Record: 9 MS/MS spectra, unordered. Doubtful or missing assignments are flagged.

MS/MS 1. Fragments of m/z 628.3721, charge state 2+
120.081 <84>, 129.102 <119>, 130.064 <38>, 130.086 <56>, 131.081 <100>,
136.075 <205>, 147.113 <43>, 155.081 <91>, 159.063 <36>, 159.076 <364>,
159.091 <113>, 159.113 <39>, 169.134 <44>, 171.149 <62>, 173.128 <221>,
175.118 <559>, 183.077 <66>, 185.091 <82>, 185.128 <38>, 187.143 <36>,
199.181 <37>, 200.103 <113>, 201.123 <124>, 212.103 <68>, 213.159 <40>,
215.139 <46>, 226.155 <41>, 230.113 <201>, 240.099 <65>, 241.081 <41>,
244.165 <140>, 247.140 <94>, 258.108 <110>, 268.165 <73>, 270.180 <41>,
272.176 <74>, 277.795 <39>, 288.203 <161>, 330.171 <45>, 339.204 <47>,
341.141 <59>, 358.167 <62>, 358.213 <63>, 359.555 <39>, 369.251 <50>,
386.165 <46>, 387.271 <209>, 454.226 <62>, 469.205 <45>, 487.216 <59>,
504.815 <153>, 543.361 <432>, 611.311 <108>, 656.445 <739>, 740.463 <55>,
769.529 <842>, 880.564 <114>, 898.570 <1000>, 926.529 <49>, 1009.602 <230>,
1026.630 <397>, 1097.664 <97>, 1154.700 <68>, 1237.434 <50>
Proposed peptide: TGAQELLK[+27.9949]VLR [very likely]
Calculated monoisotopic mass: 1254.7296 Da; Backbone bonds with an ion: 9 of 10; Species: Mus musculus; Neutral mass: 1254.730 Da; Residues the ladder does not order: T1-G2
Interpreted peaks:
120.081 <84> "none", 129.102 <119> "none", 130.064 <38> "none", 130.086 <56> "none", 131.081 <100> "a2",
136.075 <205> "none", 147.113 <43> "none", 155.081 <91> "none", 159.063 <36> "none", 159.076 <364> "b2",
159.091 <113> "none", 159.113 <39> "none", 169.134 <44> "none", 171.149 <62> "none", 173.128 <221> "none",
175.118 <559> "y1", 183.077 <66> "none", 185.091 <82> "none", 185.128 <38> "none", 187.143 <36> "none",
199.181 <37> "none", 200.103 <113> "int. AQ", 201.123 <124> "none", 212.103 <68> "b3-H2O", 213.159 <40> "int. VL",
215.139 <46> "none", 226.155 <41> "none", 230.113 <201> "b3", 240.099 <65> "int. QE-H2O", 241.081 <41> "none",
244.165 <140> "none", 247.140 <94> "none", 258.108 <110> "int. QE", 268.165 <73> "none", 270.180 <41> "int. LK[+27.9949]",
272.176 <74> "none", 277.795 <39> "none", 288.203 <161> "y2", 330.171 <45> "none", 339.204 <47> "none",
341.141 <59> "b4-NH3", 358.167 <62> "none", 358.213 <63> "none", 359.555 <39> "none", 369.251 <50> "int. LK[+27.9949]V",
386.165 <46> "int. GAQE", 387.271 <209> "y3", 454.226 <62> "none", 469.205 <45> "b5-H2O", 487.216 <59> "b5",
504.815 <153> "y8-H2O 2+", 543.361 <432> "y4", 611.311 <108> "none", 656.445 <739> "y5", 740.463 <55> "none",
769.529 <842> "y6", 880.564 <114> "y7-H2O", 898.570 <1000> "y7", 926.529 <49> "none", 1009.602 <230> "y8-NH3",
1026.630 <397> "y8", 1097.664 <97> "y9", 1154.700 <68> "none", 1237.434 <50> "none"

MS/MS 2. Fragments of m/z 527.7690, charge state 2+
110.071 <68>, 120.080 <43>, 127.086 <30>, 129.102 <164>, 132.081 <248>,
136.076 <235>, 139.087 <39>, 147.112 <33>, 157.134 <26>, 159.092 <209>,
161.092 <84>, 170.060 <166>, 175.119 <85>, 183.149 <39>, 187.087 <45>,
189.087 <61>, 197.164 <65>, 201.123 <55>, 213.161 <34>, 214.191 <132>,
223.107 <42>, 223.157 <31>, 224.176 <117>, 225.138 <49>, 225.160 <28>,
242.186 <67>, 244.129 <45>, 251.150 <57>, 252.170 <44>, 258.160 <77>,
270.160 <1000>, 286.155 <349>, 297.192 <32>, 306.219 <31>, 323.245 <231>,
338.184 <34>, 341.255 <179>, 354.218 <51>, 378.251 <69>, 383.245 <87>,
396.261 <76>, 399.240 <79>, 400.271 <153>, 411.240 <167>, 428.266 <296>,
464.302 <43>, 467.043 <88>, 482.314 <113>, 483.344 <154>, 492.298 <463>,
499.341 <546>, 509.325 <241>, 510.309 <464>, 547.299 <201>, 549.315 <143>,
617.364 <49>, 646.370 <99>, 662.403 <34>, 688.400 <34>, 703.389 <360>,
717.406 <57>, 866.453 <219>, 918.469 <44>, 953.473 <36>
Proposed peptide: TSYGVSWVR [near certain]
Calculated monoisotopic mass: 1053.5243 Da; Backbone bonds with an ion: 6 of 8; Neutral mass: 1053.523 Da; Cleavage: one end was not made by the enzyme; Residues the ladder does not order: S6-V8
Interpreted peaks:
110.071 <68> "none", 120.080 <43> "none", 127.086 <30> "none", 129.102 <164> "none", 132.081 <248> "none",
136.076 <235> "imm Y", 139.087 <39> "none", 147.112 <33> "none", 157.134 <26> "none", 159.092 <209> "imm W",
161.092 <84> "a2", 170.060 <166> "none", 175.119 <85> "y1", 183.149 <39> "none", 187.087 <45> "none",
189.087 <61> "b2", 197.164 <65> "none", 201.123 <55> "none", 213.161 <34> "none", 214.191 <132> "none",
223.107 <42> "none", 223.157 <31> "none", 224.176 <117> "none", 225.138 <49> "none", 225.160 <28> "none",
242.186 <67> "none", 244.129 <45> "none", 251.150 <57> "none", 252.170 <44> "none", 258.160 <77> "none",
270.160 <1000> "none", 286.155 <349> "none", 297.192 <32> "none", 306.219 <31> "none", 323.245 <231> "none",
338.184 <34> "none", 341.255 <179> "none", 354.218 <51> "none", 378.251 <69> "none", 383.245 <87> "none",
396.261 <76> "none", 399.240 <79> "none", 400.271 <153> "none", 411.240 <167> "none", 428.266 <296> "none",
464.302 <43> "none", 467.043 <88> "none", 482.314 <113> "none", 483.344 <154> "none", 492.298 <463> "none",
499.341 <546> "none", 509.325 <241> "none", 510.309 <464> "none", 547.299 <201> "y4", 549.315 <143> "none",
617.364 <49> "none", 646.370 <99> "y5", 662.403 <34> "none", 688.400 <34> "none", 703.389 <360> "y6",
717.406 <57> "none", 866.453 <219> "y7", 918.469 <44> "none", 953.473 <36> "y8"

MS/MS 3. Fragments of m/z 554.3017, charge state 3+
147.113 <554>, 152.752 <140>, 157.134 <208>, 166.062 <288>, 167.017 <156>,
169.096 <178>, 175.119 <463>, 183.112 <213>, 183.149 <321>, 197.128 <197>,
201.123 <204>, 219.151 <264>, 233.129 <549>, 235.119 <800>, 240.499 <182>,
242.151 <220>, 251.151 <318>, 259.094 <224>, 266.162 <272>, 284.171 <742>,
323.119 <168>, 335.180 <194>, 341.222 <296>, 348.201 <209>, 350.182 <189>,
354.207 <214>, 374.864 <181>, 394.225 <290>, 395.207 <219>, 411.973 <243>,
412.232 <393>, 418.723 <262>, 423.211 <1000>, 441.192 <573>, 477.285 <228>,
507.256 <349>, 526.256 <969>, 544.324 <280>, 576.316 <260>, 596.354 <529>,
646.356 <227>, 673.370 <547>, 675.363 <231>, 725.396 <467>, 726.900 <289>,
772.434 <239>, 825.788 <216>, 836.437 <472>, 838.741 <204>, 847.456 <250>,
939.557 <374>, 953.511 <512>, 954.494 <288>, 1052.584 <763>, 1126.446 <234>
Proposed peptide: YPPHLVEVEAIQHK with an M+1 precursor [near certain]
Calculated monoisotopic mass: 1658.8780 Da; Backbone bonds with an ion: 8 of 13; Neutral mass: 1659.883 Da (M+1 peak); Residues the ladder does not order: Y1-L5, A10-I11
Interpreted peaks:
147.113 <554> "y1", 152.752 <140> "none", 157.134 <208> "none", 166.062 <288> "none", 167.017 <156> "none",
169.096 <178> "none", 175.119 <463> "none", 183.112 <213> "none", 183.149 <321> "none", 197.128 <197> "none",
201.123 <204> "none", 219.151 <264> "none", 233.129 <549> "a2", 235.119 <800> "none", 240.499 <182> "none",
242.151 <220> "none", 251.151 <318> "none", 259.094 <224> "none", 266.162 <272> "y2-H2O", 284.171 <742> "y2",
323.119 <168> "none", 335.180 <194> "none", 341.222 <296> "none", 348.201 <209> "none", 350.182 <189> "none",
354.207 <214> "none", 374.864 <181> "none", 394.225 <290> "none", 395.207 <219> "y3-NH3", 411.973 <243> "none",
412.232 <393> "y3", 418.723 <262> "b7 2+", 423.211 <1000> "none", 441.192 <573> "none", 477.285 <228> "none",
507.256 <349> "none", 526.256 <969> "none", 544.324 <280> "int. PPHLV", 576.316 <260> "int. PHLVE", 596.354 <529> "y5",
646.356 <227> "none", 673.370 <547> "int. PPHLVE", 675.363 <231> "none", 725.396 <467> "y6", 726.900 <289> "none",
772.434 <239> "none", 825.788 <216> "none", 836.437 <472> "b7", 838.741 <204> "none", 847.456 <250> "none",
939.557 <374> "none", 953.511 <512> "y8", 954.494 <288> "none", 1052.584 <763> "y9", 1126.446 <234> "none"

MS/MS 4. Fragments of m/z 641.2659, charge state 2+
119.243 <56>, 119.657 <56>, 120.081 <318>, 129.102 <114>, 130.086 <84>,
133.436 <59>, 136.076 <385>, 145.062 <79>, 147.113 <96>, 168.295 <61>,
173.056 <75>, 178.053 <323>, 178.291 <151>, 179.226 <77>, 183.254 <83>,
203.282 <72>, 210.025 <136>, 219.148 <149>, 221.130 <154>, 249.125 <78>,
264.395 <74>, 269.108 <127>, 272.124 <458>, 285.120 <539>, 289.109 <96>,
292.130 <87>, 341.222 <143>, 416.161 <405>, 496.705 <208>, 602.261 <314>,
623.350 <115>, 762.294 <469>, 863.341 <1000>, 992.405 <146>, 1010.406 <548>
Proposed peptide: GDVFTC[+57.0215]SVMHE [near certain]
Calculated monoisotopic mass: 1280.5166 Da; Backbone bonds with an ion: 7 of 10; Neutral mass: 1280.517 Da; Cleavage: one end was not made by the enzyme; Residues the ladder does not order: G1-D2, S7-V8, H10-E11
Interpreted peaks:
119.243 <56> "none", 119.657 <56> "none", 120.081 <318> "imm F", 129.102 <114> "none", 130.086 <84> "none",
133.436 <59> "none", 136.076 <385> "none", 145.062 <79> "a2", 147.113 <96> "none", 168.295 <61> "none",
173.056 <75> "b2", 178.053 <323> "none", 178.291 <151> "none", 179.226 <77> "none", 183.254 <83> "none",
203.282 <72> "none", 210.025 <136> "none", 219.148 <149> "none", 221.130 <154> "int. FT-CO", 249.125 <78> "int. FT",
264.395 <74> "none", 269.108 <127> "int. MH", 272.124 <458> "b3", 285.120 <539> "y2", 289.109 <96> "none",
292.130 <87> "none", 341.222 <143> "none", 416.161 <405> "y3", 496.705 <208> "y8-H2O 2+", 602.261 <314> "y5",
623.350 <115> "none", 762.294 <469> "y6", 863.341 <1000> "y7", 992.405 <146> "y8-H2O", 1010.406 <548> "y8"

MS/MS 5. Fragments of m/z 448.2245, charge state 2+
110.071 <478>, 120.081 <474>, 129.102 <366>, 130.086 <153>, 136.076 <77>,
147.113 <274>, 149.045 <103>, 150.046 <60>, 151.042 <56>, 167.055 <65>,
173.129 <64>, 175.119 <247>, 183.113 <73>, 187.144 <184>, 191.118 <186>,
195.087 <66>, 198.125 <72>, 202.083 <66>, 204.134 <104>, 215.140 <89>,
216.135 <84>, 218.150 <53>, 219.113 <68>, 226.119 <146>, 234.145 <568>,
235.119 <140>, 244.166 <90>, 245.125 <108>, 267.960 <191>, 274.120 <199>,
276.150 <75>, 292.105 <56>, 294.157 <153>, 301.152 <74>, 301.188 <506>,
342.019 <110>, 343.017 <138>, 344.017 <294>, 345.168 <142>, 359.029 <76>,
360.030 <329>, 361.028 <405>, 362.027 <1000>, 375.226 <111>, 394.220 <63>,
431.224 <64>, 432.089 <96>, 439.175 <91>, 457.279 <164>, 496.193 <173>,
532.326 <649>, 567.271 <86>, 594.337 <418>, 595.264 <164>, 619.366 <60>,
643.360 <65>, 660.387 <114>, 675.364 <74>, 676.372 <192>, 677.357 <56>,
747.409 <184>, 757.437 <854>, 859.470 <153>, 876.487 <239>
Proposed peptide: N[+0.9840]WHGVPGK [very likely]
Calculated monoisotopic mass: 894.4348 Da; Backbone bonds with an ion: 6 of 7; Neutral mass: 894.434 Da; Residues the ladder does not order: N1-W2
Interpreted peaks:
110.071 <478> "imm H", 120.081 <474> "none", 129.102 <366> "y1-H2O", 130.086 <153> "y1-NH3", 136.076 <77> "none",
147.113 <274> "y1", 149.045 <103> "none", 150.046 <60> "none", 151.042 <56> "none", 167.055 <65> "none",
173.129 <64> "none", 175.119 <247> "none", 183.113 <73> "none", 187.144 <184> "none", 191.118 <186> "none",
195.087 <66> "none", 198.125 <72> "none", 202.083 <66> "none", 204.134 <104> "y2", 215.140 <89> "none",
216.135 <84> "none", 218.150 <53> "none", 219.113 <68> "none", 226.119 <146> "none", 234.145 <568> "none",
235.119 <140> "none", 244.166 <90> "none", 245.125 <108> "none", 267.960 <191> "none", 274.120 <199> "a2",
276.150 <75> "none", 292.105 <56> "none", 294.157 <153> "int. HGV", 301.152 <74> "none", 301.188 <506> "y3",
342.019 <110> "none", 343.017 <138> "none", 344.017 <294> "none", 345.168 <142> "none", 359.029 <76> "none",
360.030 <329> "none", 361.028 <405> "none", 362.027 <1000> "none", 375.226 <111> "none", 394.220 <63> "none",
431.224 <64> "none", 432.089 <96> "none", 439.175 <91> "b3", 457.279 <164> "y5", 496.193 <173> "b4",
532.326 <649> "none", 567.271 <86> "a5", 594.337 <418> "y6", 595.264 <164> "b5", 619.366 <60> "none",
643.360 <65> "none", 660.387 <114> "none", 675.364 <74> "none", 676.372 <192> "none", 677.357 <56> "none",
747.409 <184> "none", 757.437 <854> "none", 859.470 <153> "none", 876.487 <239> "none"

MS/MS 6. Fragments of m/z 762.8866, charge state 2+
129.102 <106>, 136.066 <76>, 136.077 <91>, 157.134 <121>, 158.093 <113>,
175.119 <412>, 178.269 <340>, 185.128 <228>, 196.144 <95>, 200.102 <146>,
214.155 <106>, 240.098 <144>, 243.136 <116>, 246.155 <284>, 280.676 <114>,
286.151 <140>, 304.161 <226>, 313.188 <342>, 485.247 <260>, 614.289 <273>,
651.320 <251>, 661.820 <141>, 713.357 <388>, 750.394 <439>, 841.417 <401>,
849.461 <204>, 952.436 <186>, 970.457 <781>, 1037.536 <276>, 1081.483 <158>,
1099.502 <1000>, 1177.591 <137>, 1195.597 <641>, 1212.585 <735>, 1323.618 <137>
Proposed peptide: IAQLEEQVEQE[-18.0106]AR [likely]; or IAQLEEQVE[-18.0106]QEAR [long shot]
Neutral mass: 1523.759 Da
Interpreted peaks (top candidate):
129.102 <106> "none", 136.066 <76> "none", 136.077 <91> "none", 157.134 <121> "a2", 158.093 <113> "y1-NH3",
175.119 <412> "y1", 178.269 <340> "none", 185.128 <228> "b2", 196.144 <95> "none", 200.102 <146> "int. AQ",
214.155 <106> "none", 240.098 <144> "int. QE[-18.0106]", 243.136 <116> "int. LE", 246.155 <284> "y2", 280.676 <114> "none",
286.151 <140> "none", 304.161 <226> "none", 313.188 <342> "b3", 485.247 <260> "y4", 614.289 <273> "y5",
651.320 <251> "none", 661.820 <141> "y11-H2O 2+", 713.357 <388> "y6", 750.394 <439> "none", 841.417 <401> "y7",
849.461 <204> "none", 952.436 <186> "none", 970.457 <781> "y8", 1037.536 <276> "none", 1081.483 <158> "y9-H2O",
1099.502 <1000> "y9", 1177.591 <137> "none", 1195.597 <641> "none", 1212.585 <735> "y10", 1323.618 <137> "y11-NH3"

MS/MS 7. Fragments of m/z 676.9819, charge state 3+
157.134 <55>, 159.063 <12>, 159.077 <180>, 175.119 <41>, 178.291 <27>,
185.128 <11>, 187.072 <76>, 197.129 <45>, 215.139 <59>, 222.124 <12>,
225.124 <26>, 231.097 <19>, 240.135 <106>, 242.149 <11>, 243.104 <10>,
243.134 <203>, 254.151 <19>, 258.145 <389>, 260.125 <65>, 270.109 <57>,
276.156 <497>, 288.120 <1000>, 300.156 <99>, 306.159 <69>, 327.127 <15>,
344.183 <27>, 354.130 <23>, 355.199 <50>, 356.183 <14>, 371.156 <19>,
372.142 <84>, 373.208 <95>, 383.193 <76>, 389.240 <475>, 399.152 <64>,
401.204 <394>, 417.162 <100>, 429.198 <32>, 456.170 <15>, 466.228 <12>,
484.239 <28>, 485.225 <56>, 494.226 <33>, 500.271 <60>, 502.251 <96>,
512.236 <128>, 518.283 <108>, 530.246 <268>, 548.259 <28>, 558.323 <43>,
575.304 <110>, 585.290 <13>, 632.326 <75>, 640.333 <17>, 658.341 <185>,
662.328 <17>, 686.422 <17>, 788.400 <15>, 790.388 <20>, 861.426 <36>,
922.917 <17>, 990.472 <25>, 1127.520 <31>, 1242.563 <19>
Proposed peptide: not identified
Neutral mass: 2027.924 Da

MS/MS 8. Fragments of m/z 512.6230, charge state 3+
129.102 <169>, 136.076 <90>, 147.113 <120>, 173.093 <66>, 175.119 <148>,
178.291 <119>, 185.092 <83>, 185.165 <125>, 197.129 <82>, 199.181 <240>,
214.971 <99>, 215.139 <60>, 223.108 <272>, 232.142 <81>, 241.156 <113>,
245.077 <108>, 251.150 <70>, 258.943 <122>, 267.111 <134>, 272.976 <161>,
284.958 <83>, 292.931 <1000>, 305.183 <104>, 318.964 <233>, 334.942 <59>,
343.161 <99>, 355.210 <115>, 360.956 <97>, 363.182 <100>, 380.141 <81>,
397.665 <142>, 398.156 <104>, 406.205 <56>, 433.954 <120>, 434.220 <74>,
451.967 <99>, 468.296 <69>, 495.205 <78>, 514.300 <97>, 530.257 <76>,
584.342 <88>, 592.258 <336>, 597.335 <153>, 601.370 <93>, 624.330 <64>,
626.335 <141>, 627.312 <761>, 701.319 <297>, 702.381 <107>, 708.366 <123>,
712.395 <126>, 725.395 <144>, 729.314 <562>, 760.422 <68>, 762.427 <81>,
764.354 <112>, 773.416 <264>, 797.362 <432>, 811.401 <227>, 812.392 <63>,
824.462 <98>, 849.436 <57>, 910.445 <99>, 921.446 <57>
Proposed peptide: K[+27.9949]KLDAQVQELHAK [long shot]; or KK[+27.9949]LDAQVQELHAK [long shot]
Neutral mass: 1534.847 Da
Interpreted peaks (top candidate):
129.102 <169> "a1", 136.076 <90> "none", 147.113 <120> "y1", 173.093 <66> "none", 175.119 <148> "none",
178.291 <119> "none", 185.092 <83> "none", 185.165 <125> "none", 197.129 <82> "none", 199.181 <240> "none",
214.971 <99> "none", 215.139 <60> "none", 223.108 <272> "none", 232.142 <81> "none", 241.156 <113> "none",
245.077 <108> "none", 251.150 <70> "none", 258.943 <122> "none", 267.111 <134> "none", 272.976 <161> "none",
284.958 <83> "none", 292.931 <1000> "none", 305.183 <104> "none", 318.964 <233> "none", 334.942 <59> "none",
343.161 <99> "none", 355.210 <115> "y3", 360.956 <97> "none", 363.182 <100> "none", 380.141 <81> "none",
397.665 <142> "none", 398.156 <104> "none", 406.205 <56> "none", 433.954 <120> "none", 434.220 <74> "none",
451.967 <99> "none", 468.296 <69> "y4", 495.205 <78> "none", 514.300 <97> "none", 530.257 <76> "none",
584.342 <88> "b5", 592.258 <336> "none", 597.335 <153> "y5", 601.370 <93> "none", 624.330 <64> "none",
626.335 <141> "y11 2+", 627.312 <761> "none", 701.319 <297> "none", 702.381 <107> "none", 708.366 <123> "y6-NH3",
712.395 <126> "b6", 725.395 <144> "y6", 729.314 <562> "none", 760.422 <68> "none", 762.427 <81> "none",
764.354 <112> "none", 773.416 <264> "none", 797.362 <432> "none", 811.401 <227> "none", 812.392 <63> "none",
824.462 <98> "y7", 849.436 <57> "none", 910.445 <99> "none", 921.446 <57> "none"

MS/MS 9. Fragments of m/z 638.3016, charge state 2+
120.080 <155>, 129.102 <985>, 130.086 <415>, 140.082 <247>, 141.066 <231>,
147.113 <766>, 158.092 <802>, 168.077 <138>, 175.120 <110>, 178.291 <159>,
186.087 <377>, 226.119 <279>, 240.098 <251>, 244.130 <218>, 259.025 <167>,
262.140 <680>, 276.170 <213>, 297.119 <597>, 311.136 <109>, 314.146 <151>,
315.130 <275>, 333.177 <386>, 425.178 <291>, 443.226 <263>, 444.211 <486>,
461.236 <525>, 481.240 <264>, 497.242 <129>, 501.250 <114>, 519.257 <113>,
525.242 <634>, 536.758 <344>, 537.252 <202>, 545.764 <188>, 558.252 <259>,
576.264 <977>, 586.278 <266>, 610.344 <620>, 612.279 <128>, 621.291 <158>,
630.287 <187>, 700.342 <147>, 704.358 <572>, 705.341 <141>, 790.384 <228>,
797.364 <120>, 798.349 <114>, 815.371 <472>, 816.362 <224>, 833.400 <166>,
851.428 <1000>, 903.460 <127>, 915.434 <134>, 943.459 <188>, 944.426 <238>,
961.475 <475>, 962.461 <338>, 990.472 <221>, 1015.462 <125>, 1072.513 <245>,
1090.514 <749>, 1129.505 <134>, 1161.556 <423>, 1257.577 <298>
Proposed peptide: NAE[-18.0106]QFKDQADK [toss-up]
Neutral mass: 1274.589 Da
Interpreted peaks:
120.080 <155> "imm F", 129.102 <985> "y1-H2O", 130.086 <415> "y1-NH3", 140.082 <247> "none", 141.066 <231> "none",
147.113 <766> "y1", 158.092 <802> "a2", 168.077 <138> "b2-H2O", 175.120 <110> "none", 178.291 <159> "none",
186.087 <377> "b2", 226.119 <279> "none", 240.098 <251> "int. E[-18.0106]Q", 244.130 <218> "y2-H2O", 259.025 <167> "none",
262.140 <680> "y2", 276.170 <213> "int. FK", 297.119 <597> "b3", 311.136 <109> "int. AE[-18.0106]Q", 314.146 <151> "none",
315.130 <275> "int. DQA", 333.177 <386> "y3", 425.178 <291> "b4", 443.226 <263> "y4-H2O", 444.211 <486> "y4-NH3",
461.236 <525> "y4", 481.240 <264> "y8-H2O 2+", 497.242 <129> "none", 501.250 <114> "none", 519.257 <113> "int. QFKD",
525.242 <634> "none", 536.758 <344> "y9-H2O 2+", 537.252 <202> "y9-NH3 2+", 545.764 <188> "y9 2+", 558.252 <259> "y5-H2O",
576.264 <977> "y5", 586.278 <266> "none", 610.344 <620> "none", 612.279 <128> "none", 621.291 <158> "none",
630.287 <187> "none", 700.342 <147> "b6", 704.358 <572> "y6", 705.341 <141> "none", 790.384 <228> "none",
797.364 <120> "b7-H2O", 798.349 <114> "b7-NH3", 815.371 <472> "b7", 816.362 <224> "none", 833.400 <166> "none",
851.428 <1000> "y7", 903.460 <127> "none", 915.434 <134> "none", 943.459 <188> "none", 944.426 <238> "none",
961.475 <475> "y8-H2O", 962.461 <338> "y8-NH3", 990.472 <221> "none", 1015.462 <125> "none", 1072.513 <245> "y9-H2O",
1090.514 <749> "y9", 1129.505 <134> "none", 1161.556 <423> "y10", 1257.577 <298> "none"

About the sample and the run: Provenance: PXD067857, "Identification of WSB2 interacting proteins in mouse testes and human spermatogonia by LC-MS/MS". Species listed for the study: Homo sapiens and Mus musculus. Peptides were generated by digestion with trypsin. Source instrument: Orbitrap Fusion Lumos. Fragments with a clear isotope pattern were recalculated as singly charged ions.